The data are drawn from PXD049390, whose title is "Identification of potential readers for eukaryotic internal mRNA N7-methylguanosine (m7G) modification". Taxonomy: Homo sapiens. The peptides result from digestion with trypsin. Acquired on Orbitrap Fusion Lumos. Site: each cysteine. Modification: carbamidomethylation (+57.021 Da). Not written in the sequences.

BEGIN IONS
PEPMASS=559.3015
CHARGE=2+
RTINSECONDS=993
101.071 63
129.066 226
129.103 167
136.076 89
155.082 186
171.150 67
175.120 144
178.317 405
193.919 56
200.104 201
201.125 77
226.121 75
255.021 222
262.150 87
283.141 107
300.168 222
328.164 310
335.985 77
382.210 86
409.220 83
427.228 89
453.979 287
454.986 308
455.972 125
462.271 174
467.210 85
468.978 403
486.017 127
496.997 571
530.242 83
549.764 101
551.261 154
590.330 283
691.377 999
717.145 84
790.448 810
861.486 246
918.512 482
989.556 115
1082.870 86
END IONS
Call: GAAGAVTQSLSR 0.99
Molecular formula: C45H80N16O17
Theoretical neutral mass: 1116.5887 Da
Mass error: -0.3 ppm
Explained intensity: 54%
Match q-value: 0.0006
Source protein: Transcription initiation factor TFIID subunit 4 (TAF4, O00268)
Position in protein: 403-414
Ion assignments: y6 691.377; y7 790.448; y9 918.512; b5 328.164; y5 590.330; y8 861.486; b2 129.066; a5 300.168; b3 200.104; y4 462.271; y1 175.120; y10 989.556; b6 427.228; y2 262.150; b6-H2O 409.220; int(VT) 201.125; a2 101.071